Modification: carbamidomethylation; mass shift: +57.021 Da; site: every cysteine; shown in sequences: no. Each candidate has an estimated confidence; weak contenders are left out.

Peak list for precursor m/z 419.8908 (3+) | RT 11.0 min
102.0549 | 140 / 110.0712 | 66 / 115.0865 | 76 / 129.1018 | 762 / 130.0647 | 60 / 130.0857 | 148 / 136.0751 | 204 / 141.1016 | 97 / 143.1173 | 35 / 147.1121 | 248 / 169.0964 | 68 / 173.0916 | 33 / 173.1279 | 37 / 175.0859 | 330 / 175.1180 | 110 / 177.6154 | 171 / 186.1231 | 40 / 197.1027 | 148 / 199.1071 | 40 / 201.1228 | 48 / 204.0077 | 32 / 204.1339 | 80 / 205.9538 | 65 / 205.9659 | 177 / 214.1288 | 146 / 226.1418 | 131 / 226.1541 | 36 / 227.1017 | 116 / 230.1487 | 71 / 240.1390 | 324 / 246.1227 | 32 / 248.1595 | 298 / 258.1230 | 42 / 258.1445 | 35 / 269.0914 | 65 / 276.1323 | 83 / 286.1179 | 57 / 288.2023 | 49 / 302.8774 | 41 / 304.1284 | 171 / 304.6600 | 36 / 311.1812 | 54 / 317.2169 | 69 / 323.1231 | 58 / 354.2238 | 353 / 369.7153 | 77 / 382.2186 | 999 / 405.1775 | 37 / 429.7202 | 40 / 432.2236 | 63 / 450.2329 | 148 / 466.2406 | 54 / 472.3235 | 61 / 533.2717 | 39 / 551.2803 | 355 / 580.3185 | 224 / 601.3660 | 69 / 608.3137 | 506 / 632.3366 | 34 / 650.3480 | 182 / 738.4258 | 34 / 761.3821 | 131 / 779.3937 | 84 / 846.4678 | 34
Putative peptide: GRPAPEVTW(ox)TK, strong, 90%
Molecular formula: C56H88N16O17; Backbone bonds with an ion: 9 of 10; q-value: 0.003; Source protein: Titin (Ttn, A2ASS6); Position in protein: 22591-22601; Species: Mus musculus; Observed mass: 1256.651 Da
Matched peaks: 147.1121 [y1], 248.1595 [y2], 450.2329 [y3], 551.2803 [y4], 650.3480 [y5], 779.3937 [y6], 214.1288 [b2], 311.1812 [b3], 382.2186 [b4], 240.1390 [b5^2+], 608.3137 [b6], 304.6600 [b6^2+], 129.1018 [y1-H2O], 130.0857 [y1-NH3], 230.1487 [y2-H2O], 432.2236 [y3-H2O], 533.2717 [y4-H2O], 632.3366 [y5-H2O], 761.3821 [y6-H2O], 429.7202 [y7-H2O^2+], 197.1027 [b2-NH3], 354.2238 [a4], 580.3185 [a6], 141.1016 [PA-CO internal], 169.0964 [PA internal], 173.1279 [VT-CO internal], 199.1071 [PE-CO internal], 201.1228 [VT internal], 227.1017 [PE internal], 276.1323 [TW(ox)-CO internal], 286.1179 [TW(ox)-H2O internal], 304.1284 [TW(ox) internal], 405.1775 [TW(ox)T internal], 102.0549 [Imm-E]

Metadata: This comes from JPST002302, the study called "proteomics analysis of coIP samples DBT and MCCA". Species sampled: Mus musculus. The peptides result from digestion with trypsin. Acquired on Q Exactive with HCD.